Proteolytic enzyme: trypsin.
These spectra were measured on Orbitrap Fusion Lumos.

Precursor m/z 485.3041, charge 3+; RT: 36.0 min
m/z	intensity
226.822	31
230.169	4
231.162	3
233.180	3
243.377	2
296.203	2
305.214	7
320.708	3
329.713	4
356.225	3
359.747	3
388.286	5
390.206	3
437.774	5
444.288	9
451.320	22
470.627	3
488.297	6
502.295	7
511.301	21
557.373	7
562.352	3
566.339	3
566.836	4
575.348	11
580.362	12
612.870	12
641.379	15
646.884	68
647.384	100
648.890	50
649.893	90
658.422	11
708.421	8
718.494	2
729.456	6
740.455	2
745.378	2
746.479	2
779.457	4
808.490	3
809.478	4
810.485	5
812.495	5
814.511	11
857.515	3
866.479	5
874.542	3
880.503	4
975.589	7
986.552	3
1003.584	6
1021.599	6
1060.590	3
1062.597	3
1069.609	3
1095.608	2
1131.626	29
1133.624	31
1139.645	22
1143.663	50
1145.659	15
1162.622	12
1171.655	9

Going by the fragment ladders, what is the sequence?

The precursor, m/z 485.3041 with charge state 3+, has neutral mass 1452.890 Da.

y series from the C-terminal end, starting value H2O + H+ (19.018):
y1 451.320: +432.302 = K(+304.21)
y2 580.362: +129.042 = E
y3 708.421: +128.059 = Q
y4 779.457: +71.036 = A
y5 880.503: +101.046 = T
Interval from the last y ion to the full peptide (MH+): 573.39 = a gap consistent with L/I + R, after taking off the terminal +304.21

b series | from N-terminus | start H+ (1.007):
b ion 746.479: +745.472 = a stretch of undetermined residues
b ion 874.542: +128.063 = Q
b ion 1003.584: +129.042 = E
Step from the final b ion to the whole peptide (MH+ - H2O): 432.30 = K(+304.21)

These steps get as far as [573.39]TAQEK(+304.21), leaving the gaps open.

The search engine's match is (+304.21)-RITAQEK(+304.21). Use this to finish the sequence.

- (+304.21)-RI: calculated 573.392, observed 573.39
The whole peptide comes to 1452.891 Da, against 1452.890 measured.

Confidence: confident
Fragment assignments: b1^2 231.162, tag ion 305.214, b3-17^2 329.713, b5^2 437.774, y1 451.320, y6-18^2 488.297, b6^2 502.295, b2-17 557.373, y2-18 562.352, y2 580.362, b3-17 658.422, y3 708.421, b4-17 729.456, b4 746.479, y4 779.457, b5-17 857.515, b5 874.542, y5 880.503, a6 975.589, b6-17 986.552, b6 1003.584